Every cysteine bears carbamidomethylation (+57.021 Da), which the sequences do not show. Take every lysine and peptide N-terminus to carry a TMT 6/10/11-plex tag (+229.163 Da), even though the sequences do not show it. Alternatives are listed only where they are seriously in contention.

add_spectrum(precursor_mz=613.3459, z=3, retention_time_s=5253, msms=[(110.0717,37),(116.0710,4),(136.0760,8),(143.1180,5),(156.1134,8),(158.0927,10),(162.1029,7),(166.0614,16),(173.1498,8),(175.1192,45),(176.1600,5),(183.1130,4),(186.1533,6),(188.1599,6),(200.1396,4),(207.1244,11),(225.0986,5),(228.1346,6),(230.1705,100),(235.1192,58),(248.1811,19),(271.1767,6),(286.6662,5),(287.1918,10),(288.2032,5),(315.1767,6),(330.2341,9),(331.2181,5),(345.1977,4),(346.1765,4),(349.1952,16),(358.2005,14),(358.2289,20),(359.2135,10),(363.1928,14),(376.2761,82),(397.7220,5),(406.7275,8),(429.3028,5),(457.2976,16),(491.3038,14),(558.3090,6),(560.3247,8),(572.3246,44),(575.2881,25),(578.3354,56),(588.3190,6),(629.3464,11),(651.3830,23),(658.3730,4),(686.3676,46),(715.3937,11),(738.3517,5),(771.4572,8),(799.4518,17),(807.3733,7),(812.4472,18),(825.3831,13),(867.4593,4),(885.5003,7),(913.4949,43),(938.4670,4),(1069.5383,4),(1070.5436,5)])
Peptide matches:
#1 GAVDGGLNIPHSDK (prob. 0.99)
Precursor error: +3.2 ppm
Matched intensity: 69%
Cleavages seen: 13 of 13
Neutral mass: 1837.016 Da
Order not fixed by the main ion series: none
Ions assigned:
y1 376.2761
y2 491.3038
y3 578.3354
y4 715.3937
y4^2 358.2005
y5 812.4472
y5^2 406.7275
b1 287.1918
b2 358.2289
b3 457.2976
b4 572.3246
b5 629.3464
b6 686.3676
b7 799.4518
b8 913.4949
y3-18 560.3247
y4-18^2 349.1952
y5-18^2 397.7220
a2 330.2341
a3 429.3028
a6 658.3730
a7 771.4572
a8 885.5003
internal-LN-28 200.1396
internal-PH-28 207.1244
internal-HS 225.0986
internal-LN 228.1346
internal-PH 235.1192
immonium H 110.0717
intact tag 230.1705
Likely also present: ETDYSILR [z=2] - y1 175.1192, y2 288.2032, b3 575.2881, y5 651.3830, b4 738.3517, b5 825.3831, y7 867.4593, b6 938.4670

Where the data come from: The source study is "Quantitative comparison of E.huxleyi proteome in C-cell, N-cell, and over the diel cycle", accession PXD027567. The biological source of the sample is Emiliania huxleyi. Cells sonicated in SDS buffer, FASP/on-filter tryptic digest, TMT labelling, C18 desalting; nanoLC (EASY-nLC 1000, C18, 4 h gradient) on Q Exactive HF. The digestion used trypsin. Tandem mass spectra were obtained on Q Exactive HF by means of HCD fragmentation.